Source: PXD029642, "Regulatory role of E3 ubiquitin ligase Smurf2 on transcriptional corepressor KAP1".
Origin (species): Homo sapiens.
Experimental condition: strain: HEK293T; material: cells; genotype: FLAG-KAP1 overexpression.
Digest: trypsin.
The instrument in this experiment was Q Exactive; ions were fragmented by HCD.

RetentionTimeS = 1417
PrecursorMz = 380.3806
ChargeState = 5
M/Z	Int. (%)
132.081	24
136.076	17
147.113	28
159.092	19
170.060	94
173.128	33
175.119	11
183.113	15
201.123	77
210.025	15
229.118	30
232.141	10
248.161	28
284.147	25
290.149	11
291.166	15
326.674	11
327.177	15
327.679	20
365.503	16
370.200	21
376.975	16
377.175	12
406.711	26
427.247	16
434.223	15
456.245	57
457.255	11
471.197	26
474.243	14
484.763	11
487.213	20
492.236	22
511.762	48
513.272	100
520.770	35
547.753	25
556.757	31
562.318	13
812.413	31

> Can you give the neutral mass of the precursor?
Applying (m/z − 1.00728) × 5 yields 1896.867 Da.

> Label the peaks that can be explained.
556.757 is y9²⁺ | 547.753 is y9-H2O²⁺ | 492.236 is y8²⁺ | 370.200 is y6²⁺ | 159.092 is Imm-W | 376.975 is parent-NH3⁵⁺ | 474.243 is y4 | 377.175 is parent-NH3⁵⁺+i | 290.149 is y7³⁺ | 175.119 is y1 | 232.141 is y2

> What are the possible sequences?
WKDQDIEDEHKNQGR - 0.99

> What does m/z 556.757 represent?
Assignment for m/z 556.757: y9²⁺, i.e. the last 9 residues (EDEHKNQGR), charge 2+.

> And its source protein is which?
Zinc finger protein 490 (ZNF490, Q9ULM2), residues 100 to 114.

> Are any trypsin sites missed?
2, on the C-terminal side of K2 and K11.

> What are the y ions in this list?
y1, y2, y4, y6, y7, y8 and y9.